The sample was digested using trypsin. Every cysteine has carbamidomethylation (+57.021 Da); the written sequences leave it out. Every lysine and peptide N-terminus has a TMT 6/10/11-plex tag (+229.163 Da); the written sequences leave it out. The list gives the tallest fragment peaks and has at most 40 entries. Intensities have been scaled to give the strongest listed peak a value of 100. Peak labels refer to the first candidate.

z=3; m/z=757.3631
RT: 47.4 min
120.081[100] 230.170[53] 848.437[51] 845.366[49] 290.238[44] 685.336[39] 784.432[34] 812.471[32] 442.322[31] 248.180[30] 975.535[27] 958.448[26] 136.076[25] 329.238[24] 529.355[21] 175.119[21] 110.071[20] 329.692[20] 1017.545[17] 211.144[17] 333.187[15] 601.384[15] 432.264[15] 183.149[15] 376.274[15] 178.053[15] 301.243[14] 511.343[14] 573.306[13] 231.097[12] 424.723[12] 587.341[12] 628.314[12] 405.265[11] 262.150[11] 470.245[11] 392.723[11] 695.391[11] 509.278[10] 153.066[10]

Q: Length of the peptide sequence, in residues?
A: Its length is 19 residues.

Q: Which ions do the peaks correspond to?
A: {"y(1) +R": 175.119, "y(2) +S": 262.150, "y(3) +A": 333.187, "y(4) +H": 470.245, "y(6) +GT": 628.314, "y(7) +G": 685.336, "y(8) +C": 845.366, "y(9) +L": 958.448, "b(1) +V": 329.238, "b(2) +L": 442.322, "b(3) +S": 529.355, "b(6) +M[+15.9949]GD": 848.437, "b(3)-H2O": 511.343, "a(1)": 301.243, "TE internal": 231.097, "imm H": 110.071, "imm F": 120.081, "whole tag": 230.170}

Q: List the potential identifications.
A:
1. VLSM[+15.9949]GDFSTELCGGTHASR: 99%

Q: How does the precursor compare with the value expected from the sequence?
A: The theoretical m/z is 757.3629, which gives an error of +0.2 ppm.

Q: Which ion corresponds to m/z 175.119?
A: For m/z 175.119, the assignment is y(1): the last residue (R), charge 1+.

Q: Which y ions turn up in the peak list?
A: y1, y2, y3, y4, y6, y7, y8 and y9.